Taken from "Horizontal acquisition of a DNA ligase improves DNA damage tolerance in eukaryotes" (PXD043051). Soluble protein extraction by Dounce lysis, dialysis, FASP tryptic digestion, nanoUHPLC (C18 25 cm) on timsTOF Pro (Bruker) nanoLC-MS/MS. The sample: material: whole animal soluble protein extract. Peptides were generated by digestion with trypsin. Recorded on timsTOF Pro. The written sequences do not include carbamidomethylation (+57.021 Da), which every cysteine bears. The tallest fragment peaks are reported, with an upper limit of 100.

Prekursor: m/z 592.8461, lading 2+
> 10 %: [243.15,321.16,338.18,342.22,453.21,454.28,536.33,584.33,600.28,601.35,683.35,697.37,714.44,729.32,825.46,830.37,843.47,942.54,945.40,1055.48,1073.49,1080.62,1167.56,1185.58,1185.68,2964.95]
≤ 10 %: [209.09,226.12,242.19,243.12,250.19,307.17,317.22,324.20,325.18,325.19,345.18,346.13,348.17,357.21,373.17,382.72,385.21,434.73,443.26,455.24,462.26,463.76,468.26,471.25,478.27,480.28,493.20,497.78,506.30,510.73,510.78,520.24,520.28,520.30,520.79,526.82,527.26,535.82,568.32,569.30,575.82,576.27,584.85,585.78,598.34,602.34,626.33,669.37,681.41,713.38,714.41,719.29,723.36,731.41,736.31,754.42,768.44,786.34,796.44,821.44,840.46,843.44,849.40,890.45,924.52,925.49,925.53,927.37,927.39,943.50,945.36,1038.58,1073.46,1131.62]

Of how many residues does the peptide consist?
It contains 10 residues.

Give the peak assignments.
317.22 [y3], 454.28 [y4], 601.35 [y5], 714.44 [y6], 843.47 [y7], 942.54 [y8], 535.82 [y9^2], 243.15 [b2], 342.22 [b3], 471.25 [b4], 584.33 [b5], 731.41 [b6], 434.73 [b7^2], 925.49 [b8], 1038.58 [b9], 242.19 [y2-18], 825.46 [y7-18], 526.82 [y9-18^2], 226.12 [b2-17], 324.20 [b3-18], 325.19 [b3-17], 510.78 [b9-18^2], 443.26 [a4], 357.21 [KVE internal], 455.24 [IFHG internal], 527.26 [EIFH internal], 536.33 [y9^2 M+1]

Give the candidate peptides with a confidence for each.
{"NKVEIFHGLK": 0.99}